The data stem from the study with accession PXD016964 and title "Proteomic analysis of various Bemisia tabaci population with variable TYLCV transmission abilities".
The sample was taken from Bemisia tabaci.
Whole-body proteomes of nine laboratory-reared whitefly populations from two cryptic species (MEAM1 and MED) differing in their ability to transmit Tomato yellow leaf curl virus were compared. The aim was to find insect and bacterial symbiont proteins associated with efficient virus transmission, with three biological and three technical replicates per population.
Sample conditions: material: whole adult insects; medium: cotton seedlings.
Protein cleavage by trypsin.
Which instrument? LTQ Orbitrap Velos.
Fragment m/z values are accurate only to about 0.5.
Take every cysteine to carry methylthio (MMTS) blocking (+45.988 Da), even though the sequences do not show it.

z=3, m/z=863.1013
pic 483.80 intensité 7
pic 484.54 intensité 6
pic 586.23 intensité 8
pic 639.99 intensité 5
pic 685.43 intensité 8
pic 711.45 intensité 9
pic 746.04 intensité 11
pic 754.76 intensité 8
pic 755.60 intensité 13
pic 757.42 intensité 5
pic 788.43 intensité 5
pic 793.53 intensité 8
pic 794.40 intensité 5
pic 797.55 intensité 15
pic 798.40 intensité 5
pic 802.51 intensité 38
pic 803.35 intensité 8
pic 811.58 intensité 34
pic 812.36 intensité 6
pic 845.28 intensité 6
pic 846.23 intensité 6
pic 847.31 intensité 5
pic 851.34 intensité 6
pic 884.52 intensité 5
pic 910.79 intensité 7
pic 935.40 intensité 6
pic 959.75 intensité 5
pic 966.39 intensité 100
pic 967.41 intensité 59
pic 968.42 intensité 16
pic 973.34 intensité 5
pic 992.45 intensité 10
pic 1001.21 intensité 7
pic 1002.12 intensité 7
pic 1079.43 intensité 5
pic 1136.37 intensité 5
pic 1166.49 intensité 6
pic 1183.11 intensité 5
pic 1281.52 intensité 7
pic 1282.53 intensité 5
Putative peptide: IDDDKVASEYGIDSLPAIVYFEK, probability 90%
Modifications: none; Chemical formula: C118H179N25O40; Precursor mass error: +3.1 ppm; Explained intensity: 65%; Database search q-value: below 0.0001; Neutral mass: 2586.282 Da
Annotated peaks: y8++ at 483.80, y4 at 586.23, b13++ at 711.45, b14-H2O++ or b14-NH3++ at 746.04, b14++ at 754.76, b15-H2O++ at 802.51, b15++ at 811.58, y8 at 966.39, y8 isotope at 967.41, b9 at 973.34, b19-H2O++ or y18-NH3++ at 992.45, y9 at 1079.43, b10 at 1136.37, y10 at 1166.49, y11 at 1281.52, y11 isotope at 1282.53